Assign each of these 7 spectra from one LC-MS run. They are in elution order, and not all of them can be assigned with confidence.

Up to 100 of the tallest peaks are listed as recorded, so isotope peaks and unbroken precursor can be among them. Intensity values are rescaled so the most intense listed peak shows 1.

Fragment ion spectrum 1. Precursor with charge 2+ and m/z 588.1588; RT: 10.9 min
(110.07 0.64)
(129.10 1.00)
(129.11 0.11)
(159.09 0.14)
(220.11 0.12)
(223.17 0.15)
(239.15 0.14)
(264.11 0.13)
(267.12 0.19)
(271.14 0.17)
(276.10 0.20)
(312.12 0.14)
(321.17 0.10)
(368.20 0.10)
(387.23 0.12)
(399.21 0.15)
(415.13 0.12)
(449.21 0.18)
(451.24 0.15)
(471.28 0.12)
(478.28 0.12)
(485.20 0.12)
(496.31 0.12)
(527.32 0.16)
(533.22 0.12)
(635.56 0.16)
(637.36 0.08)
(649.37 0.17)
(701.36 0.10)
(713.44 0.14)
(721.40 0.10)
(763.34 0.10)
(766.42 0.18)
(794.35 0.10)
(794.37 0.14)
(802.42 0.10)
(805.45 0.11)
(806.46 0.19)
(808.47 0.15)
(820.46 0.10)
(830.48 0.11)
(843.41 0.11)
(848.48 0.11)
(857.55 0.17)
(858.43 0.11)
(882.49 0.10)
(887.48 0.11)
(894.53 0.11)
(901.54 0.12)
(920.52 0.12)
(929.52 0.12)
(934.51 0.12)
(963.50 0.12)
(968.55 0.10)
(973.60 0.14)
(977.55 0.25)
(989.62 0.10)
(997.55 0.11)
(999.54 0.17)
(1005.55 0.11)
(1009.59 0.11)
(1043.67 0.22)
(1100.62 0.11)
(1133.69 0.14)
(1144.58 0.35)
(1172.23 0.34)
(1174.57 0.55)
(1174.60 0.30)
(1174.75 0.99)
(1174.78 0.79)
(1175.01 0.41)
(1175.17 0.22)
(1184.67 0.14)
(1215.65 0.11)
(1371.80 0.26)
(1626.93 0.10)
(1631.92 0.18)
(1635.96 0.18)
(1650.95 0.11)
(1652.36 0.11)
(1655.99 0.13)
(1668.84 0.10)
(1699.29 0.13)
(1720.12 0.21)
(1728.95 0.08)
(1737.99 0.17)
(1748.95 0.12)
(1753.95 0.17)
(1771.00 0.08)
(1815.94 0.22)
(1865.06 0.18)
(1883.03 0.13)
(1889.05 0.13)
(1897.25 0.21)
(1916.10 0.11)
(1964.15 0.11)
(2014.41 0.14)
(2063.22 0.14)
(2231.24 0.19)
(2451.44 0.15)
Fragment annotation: none made
Proposed peptide: unknown

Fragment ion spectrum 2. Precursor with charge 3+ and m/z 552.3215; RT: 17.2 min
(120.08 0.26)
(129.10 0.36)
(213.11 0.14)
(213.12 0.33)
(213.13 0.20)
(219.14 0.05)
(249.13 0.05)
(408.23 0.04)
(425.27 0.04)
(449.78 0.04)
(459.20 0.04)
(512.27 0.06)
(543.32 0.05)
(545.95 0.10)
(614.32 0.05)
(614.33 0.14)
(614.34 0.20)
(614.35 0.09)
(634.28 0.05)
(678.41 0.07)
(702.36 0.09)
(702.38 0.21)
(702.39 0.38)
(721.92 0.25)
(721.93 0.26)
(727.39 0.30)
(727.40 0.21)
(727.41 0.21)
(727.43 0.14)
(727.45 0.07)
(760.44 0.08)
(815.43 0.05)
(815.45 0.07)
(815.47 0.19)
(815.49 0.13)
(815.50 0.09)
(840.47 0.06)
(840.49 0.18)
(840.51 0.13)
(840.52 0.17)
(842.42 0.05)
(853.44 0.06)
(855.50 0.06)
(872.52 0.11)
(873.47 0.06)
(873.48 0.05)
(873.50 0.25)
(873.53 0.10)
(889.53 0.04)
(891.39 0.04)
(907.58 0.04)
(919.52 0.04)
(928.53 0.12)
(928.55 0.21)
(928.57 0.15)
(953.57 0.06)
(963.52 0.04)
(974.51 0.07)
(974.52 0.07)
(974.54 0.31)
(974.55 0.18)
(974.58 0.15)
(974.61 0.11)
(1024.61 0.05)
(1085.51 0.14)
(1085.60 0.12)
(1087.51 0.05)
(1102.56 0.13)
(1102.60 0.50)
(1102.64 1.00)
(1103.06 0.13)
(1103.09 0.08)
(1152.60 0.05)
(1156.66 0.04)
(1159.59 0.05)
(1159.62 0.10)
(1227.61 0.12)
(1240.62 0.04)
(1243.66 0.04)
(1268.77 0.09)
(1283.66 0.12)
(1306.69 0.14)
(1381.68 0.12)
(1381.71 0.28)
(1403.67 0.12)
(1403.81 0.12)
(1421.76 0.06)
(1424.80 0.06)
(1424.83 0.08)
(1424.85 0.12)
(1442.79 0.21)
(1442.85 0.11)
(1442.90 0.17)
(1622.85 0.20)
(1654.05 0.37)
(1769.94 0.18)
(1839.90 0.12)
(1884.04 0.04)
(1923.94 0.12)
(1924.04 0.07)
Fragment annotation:
213.12 y2 +PP
614.33 y6
727.41 y7 +I
840.49 y8 +L
953.57 y9 +I
1024.61 y10 +A
702.38 b8
815.47 b9 +I
928.55 b10 +L
1268.77 b13 +IAR
678.41 b14++ +S
1442.85 b15 +S
721.92 b15++
614.32 b7-NH3
1424.83 b15-H2O
Proposed peptide: KASAATTAILIARSSPP
Probability: 0.99
Theoretical neutral mass: 1653.9414 Da; Error: +0.8 ppm; Backbone bonds with an ion: 8 of 16; Protein match: Glia-derived nexin (SERPINE2, P07093)

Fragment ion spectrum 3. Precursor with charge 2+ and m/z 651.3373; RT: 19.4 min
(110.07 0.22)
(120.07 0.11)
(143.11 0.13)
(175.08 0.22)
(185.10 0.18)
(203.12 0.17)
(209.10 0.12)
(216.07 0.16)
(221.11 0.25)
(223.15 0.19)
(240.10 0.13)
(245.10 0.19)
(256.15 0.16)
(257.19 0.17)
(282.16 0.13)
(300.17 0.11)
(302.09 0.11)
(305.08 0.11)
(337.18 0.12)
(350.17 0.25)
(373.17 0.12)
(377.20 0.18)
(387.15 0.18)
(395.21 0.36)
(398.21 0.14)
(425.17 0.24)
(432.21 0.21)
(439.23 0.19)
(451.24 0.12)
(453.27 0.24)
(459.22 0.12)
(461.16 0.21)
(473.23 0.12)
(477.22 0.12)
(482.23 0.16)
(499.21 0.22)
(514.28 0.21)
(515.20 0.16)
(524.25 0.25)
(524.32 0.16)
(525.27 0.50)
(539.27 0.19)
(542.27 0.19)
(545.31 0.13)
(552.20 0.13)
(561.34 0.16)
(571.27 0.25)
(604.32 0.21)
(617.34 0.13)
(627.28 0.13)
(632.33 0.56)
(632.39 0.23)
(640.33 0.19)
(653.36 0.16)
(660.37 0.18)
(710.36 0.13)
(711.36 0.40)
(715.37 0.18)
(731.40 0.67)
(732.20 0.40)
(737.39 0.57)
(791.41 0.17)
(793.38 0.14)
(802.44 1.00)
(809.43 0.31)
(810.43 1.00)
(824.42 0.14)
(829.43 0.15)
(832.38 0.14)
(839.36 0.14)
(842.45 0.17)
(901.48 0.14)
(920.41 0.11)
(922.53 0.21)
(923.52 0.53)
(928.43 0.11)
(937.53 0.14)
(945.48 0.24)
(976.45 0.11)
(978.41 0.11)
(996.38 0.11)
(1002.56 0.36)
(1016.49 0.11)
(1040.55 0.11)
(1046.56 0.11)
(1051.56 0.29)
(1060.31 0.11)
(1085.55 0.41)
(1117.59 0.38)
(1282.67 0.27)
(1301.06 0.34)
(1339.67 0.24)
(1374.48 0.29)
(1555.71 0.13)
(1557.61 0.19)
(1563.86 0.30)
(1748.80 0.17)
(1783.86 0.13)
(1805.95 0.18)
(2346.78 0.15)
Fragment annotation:
432.21 y4
545.31 y5 +L
632.33 y6 +S
731.40 y7 +V
802.44 y8 +A
1002.56 y10 +SL
1117.59 y11 +D
387.15 b4
571.27 b6 +LA
482.23 b5-H2O
Proposed peptide: SPDSLAVSLGERA
Probability: 0.99
Theoretical neutral mass: 1300.6623 Da; Error: -1.7 ppm; Backbone bonds with an ion: 8 of 12; Protein match: Immunoglobulin kappa variable 4-1 (IGKV4-1, P06312)

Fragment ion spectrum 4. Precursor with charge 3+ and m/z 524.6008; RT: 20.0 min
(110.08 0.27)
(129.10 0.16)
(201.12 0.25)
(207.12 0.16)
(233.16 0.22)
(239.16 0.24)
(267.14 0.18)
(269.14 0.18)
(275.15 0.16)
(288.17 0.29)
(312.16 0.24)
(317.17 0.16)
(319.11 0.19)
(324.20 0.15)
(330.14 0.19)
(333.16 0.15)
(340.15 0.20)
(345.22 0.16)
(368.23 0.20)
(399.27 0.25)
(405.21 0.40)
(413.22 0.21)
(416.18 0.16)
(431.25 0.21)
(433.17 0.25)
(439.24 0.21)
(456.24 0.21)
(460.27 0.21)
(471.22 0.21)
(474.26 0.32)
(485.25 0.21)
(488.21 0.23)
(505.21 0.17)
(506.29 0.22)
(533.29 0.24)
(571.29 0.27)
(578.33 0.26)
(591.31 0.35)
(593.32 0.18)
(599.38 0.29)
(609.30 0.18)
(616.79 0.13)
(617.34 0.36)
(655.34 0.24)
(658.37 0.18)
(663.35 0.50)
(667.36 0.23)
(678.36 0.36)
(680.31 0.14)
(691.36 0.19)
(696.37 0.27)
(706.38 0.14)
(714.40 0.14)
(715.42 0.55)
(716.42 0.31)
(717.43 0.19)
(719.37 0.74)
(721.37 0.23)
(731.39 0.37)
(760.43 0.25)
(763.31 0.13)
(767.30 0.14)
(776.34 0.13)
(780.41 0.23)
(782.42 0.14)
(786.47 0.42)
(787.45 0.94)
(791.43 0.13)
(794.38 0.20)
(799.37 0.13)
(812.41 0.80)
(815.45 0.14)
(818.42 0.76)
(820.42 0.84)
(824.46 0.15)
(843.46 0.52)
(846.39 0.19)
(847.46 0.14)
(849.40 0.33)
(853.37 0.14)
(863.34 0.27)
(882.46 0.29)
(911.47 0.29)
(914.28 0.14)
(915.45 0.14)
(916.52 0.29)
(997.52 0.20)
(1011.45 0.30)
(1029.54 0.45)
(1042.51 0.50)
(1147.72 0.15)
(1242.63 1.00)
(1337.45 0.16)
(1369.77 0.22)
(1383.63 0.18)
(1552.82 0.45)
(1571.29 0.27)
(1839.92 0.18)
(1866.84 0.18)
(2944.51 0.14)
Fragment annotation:
345.22 y3 +GLR
812.41 y7
911.47 y8 +V
456.24 y8++
1042.51 y9 +M
571.29 y10++ +V
1242.63 y11 +T
678.36 y12++ +I
794.38 y7-H2O
312.16 b3-H2O
Proposed peptide: DTITVMVENSHGLR
Probability: 0.99
Theoretical neutral mass: 1570.7773 Da; Error: +2.1 ppm; Backbone bonds with an ion: 7 of 13

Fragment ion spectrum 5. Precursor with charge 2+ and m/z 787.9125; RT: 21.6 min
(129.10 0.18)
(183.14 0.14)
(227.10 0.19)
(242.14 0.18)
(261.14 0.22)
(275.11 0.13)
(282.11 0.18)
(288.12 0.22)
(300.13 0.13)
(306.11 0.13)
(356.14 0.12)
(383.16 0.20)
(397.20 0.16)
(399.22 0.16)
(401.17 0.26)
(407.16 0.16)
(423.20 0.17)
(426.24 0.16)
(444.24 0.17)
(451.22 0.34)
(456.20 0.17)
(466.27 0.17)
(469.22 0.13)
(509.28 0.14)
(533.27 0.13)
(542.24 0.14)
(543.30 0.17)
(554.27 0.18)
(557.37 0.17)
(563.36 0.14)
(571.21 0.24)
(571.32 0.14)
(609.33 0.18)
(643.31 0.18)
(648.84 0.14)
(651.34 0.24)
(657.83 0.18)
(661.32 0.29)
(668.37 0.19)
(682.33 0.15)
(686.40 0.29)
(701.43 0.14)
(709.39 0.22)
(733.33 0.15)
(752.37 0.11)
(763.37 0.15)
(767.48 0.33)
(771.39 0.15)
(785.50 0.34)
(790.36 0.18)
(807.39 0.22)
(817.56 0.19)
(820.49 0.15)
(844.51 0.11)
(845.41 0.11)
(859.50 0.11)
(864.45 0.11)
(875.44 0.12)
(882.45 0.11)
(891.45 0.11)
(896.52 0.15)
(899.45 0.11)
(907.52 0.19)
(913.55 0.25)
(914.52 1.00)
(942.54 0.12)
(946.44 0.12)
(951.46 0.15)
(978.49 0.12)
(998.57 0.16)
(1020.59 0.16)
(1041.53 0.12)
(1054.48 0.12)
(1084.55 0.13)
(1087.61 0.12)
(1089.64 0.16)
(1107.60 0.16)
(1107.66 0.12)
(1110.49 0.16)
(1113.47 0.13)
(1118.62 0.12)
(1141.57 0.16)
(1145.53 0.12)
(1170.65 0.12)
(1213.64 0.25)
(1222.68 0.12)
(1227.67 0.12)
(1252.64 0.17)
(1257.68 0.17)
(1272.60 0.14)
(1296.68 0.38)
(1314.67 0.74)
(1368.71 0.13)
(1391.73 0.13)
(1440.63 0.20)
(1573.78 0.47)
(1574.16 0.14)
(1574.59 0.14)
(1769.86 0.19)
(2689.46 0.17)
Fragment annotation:
261.14 y2 +IE
790.36 y7
557.37 b5
686.40 b6 +E
914.52 b8 +VE
1213.64 b11 +PSD
1314.67 b12 +T
657.83 b12++
643.31 y6-H2O
767.48 b7-H2O
896.52 b8-H2O
1296.68 b12-H2O
648.84 b12-H2O++
Proposed peptide: KTITLEVEPSDTIE
Probability: 0.90
Theoretical neutral mass: 1573.8087 Da; Error: +1.1 ppm; Backbone bonds with an ion: 6 of 13

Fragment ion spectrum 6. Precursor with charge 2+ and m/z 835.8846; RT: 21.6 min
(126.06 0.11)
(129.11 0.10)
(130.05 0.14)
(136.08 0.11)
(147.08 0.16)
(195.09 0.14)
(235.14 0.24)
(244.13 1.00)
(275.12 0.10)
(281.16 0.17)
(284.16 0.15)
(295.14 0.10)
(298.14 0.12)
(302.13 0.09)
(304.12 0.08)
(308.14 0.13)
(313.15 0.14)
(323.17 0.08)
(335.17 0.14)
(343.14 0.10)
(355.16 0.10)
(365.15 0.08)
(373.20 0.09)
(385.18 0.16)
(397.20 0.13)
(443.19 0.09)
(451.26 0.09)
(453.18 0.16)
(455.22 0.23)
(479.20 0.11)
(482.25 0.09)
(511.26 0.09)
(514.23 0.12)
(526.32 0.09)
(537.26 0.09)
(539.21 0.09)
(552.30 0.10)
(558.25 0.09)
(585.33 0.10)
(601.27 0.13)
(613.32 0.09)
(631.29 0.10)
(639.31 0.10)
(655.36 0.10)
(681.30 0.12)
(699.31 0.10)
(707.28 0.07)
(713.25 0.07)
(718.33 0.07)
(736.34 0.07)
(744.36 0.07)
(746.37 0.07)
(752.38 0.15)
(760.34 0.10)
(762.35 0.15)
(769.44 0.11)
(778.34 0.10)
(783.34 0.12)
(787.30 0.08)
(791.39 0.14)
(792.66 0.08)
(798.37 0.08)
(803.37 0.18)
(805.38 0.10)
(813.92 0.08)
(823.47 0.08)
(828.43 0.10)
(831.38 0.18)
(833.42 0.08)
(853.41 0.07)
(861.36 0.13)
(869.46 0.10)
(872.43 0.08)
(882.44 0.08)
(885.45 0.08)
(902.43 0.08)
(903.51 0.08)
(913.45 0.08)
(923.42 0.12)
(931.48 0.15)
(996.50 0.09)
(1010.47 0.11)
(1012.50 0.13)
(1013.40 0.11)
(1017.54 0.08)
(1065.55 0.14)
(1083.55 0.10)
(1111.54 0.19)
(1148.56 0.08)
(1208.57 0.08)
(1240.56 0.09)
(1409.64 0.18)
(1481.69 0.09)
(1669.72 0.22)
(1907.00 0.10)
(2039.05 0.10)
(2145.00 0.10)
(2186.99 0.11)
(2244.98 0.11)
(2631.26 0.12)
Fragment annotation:
147.08 y1 +Q
244.13 y2 +P
744.36 y7
699.31 b6
798.37 b7 +V
1111.54 b10 +ELA
130.05 y1-NH3
681.30 b6-H2O
1208.57 b11-H2O
1409.64 b13-H2O
235.14 a2
136.08 Imm-Y
Proposed peptide: YVGYESVELADSNPQ
Probability: 0.90
Theoretical neutral mass: 1669.7471 Da; Error: +4.5 ppm; Backbone bonds with an ion: 6 of 14; Protein match: Heat shock 70 kDa protein 13 (HSPA13, P48723)

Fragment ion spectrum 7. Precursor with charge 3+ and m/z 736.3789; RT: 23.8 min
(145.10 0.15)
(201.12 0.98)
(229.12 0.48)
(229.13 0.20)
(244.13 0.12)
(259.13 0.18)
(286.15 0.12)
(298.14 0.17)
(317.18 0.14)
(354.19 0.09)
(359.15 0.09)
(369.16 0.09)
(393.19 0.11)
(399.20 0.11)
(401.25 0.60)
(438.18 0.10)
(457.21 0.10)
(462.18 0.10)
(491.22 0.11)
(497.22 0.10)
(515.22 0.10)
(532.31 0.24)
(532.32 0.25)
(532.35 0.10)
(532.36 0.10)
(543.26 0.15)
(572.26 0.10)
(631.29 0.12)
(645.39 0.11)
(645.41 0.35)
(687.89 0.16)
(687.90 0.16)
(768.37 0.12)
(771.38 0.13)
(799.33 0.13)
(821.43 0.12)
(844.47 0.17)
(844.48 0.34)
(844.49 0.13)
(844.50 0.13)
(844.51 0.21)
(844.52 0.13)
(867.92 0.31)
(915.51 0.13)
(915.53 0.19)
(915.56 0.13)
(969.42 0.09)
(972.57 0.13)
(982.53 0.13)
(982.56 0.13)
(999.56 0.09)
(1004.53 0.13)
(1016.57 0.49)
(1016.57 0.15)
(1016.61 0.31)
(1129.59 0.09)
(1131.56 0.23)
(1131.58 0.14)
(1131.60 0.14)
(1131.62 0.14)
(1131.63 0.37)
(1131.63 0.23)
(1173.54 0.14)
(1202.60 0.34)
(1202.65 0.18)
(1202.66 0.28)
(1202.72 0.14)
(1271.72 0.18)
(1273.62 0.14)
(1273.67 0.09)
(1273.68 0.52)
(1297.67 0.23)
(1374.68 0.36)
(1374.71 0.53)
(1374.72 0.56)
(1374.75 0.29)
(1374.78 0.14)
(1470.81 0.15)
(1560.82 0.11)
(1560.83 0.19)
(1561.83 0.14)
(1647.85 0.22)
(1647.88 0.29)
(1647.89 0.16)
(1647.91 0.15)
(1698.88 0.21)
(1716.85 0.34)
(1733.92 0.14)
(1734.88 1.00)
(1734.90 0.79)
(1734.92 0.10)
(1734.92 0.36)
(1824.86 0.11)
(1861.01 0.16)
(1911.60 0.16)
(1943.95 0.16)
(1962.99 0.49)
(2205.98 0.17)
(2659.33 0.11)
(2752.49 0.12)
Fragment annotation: none made
Proposed peptide: none found

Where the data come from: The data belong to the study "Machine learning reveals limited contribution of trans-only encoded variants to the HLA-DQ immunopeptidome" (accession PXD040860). Species: Homo sapiens. The sample: run type: fraction series; strain: IHW09052; material: HLA-homozygous B lymphoblastoid cells; medium: RPMI with 15% fetal bovine serum and sodium pyruvate; extract: HLA-DQ-bound peptides (SPVL3 antibody affinity eluate); fraction: RP-HPLC fraction 21. Protease digestion: not performed. For these measurements the instrument was TripleTOF 5600.